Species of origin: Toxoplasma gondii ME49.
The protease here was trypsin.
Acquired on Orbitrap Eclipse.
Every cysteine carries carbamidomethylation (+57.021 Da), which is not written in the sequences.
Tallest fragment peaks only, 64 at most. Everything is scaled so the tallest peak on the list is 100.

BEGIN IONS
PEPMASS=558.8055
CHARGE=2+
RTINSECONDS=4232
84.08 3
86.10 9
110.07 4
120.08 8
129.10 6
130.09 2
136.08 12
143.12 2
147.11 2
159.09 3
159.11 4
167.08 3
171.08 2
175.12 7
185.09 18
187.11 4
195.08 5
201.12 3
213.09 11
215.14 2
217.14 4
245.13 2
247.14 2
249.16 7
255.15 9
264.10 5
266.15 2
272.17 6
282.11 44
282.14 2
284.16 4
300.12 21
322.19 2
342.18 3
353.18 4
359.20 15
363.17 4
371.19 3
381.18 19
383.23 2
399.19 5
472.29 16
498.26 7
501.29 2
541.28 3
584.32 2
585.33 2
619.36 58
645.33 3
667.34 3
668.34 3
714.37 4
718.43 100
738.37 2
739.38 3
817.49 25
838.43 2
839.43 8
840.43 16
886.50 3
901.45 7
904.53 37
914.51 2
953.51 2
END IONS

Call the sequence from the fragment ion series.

For the precursor at m/z 558.8055 in charge state 2+, the neutral mass is 1115.596 Da.

y ladder (C-terminus first), start = water + proton (19.018):
y1 175.12: +156.10 = R
y2 272.17: +97.05 = P
y3 359.20: +87.03 = S
y4 472.29: +113.09 = L/I
y5 619.36: +147.07 = F
y6 718.43: +99.07 = V
y7 817.49: +99.06 = V
y8 904.53: +87.04 = S
Subtracting the last y ion from MH+: 212.07 = a gap, perhaps D + P

Series: b; read from: N-terminus; start: a proton (1.007):
b2 213.09: +212.08 = a gap, perhaps D + P
b3 300.12: +87.03 = S
b4 399.19: +99.07 = V
b5 498.26: +99.07 = V
b6 645.33: +147.07 = F

Together the steps give [212.08 Da]SVVFLSPR, with each open stretch written as its mass. Leu and Ile weigh the same, so both are written L.

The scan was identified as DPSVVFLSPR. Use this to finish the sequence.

DP weighs 212.080, for the gap of 212.08.
Calculated mass 1115.598 Da; observed 1115.596 Da.

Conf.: secure, 99%
Marked peaks:
175.12 y1
272.17 y2
359.20 y3
472.29 y4
619.36 y5
718.43 y6
817.49 y7
904.53 y8
501.29 y9 2+
213.09 b2
300.12 b3
399.19 b4
498.26 b5
645.33 b6
255.15 y2-NH3
342.18 y3-NH3
195.08 b2-H2O
282.11 b3-H2O
381.18 b4-H2O
185.09 a2
371.19 a4
159.11 internal SV-CO
187.11 internal SV
201.12 internal LS
247.14 internal VF
266.15 internal PSV-H2O
284.16 internal PSV
383.23 internal PSVV
86.10 Imm-L/I
120.08 Imm-F